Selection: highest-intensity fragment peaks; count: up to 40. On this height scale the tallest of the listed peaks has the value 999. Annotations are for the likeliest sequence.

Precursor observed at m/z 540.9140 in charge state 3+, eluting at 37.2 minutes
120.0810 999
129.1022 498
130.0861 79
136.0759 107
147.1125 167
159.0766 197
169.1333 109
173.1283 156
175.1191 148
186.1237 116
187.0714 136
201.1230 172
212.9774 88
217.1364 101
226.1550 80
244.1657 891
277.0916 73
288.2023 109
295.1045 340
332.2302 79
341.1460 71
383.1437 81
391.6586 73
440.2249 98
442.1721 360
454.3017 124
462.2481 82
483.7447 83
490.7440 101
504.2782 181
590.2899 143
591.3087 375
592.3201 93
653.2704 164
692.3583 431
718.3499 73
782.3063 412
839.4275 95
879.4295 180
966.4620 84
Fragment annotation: y1 +K = 147.11, y3 +GK = 332.23, y5 +GD = 504.28, y6 +S = 591.31, y7 +T = 692.36, y8 +F = 839.43, y11 2+ +PNE = 590.29, b2 +(fo)-EH = 295.10, b3 +F = 442.17, b5 +PN = 653.27, b6 +E = 782.31, b6 2+ = 391.66, y1-H2O = 129.10, y1-NH3 = 130.09, b2-H2O = 277.09, b6-NH3 2+ = 383.14, int. GK = 186.12, int. PNE = 341.15, immonium F = 120.08
Rank 1: (fo)-EHFPNEFTSGDGKK (0.90)
Mods: formylation on the N-terminus | Chemical formula: C71H101N19O25 | Calculated mass: 1619.7216 Da | Precursor error: -0.9 ppm | Order taken from the database: E1-H2, P4-N5, G10-D11, G12-K13

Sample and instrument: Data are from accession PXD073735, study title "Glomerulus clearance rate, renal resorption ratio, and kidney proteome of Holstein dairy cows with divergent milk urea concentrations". The sample derives from Bos taurus. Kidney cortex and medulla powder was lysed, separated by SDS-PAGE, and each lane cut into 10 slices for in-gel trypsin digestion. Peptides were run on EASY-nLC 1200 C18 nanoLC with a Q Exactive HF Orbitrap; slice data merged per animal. Recorded for this sample: strain: German Holstein; material: kidney cortex and medulla; medium: total mixed ration, 15% crude protein. Proteins were cut into peptides with trypsin. Which instrument? Q Exactive HF.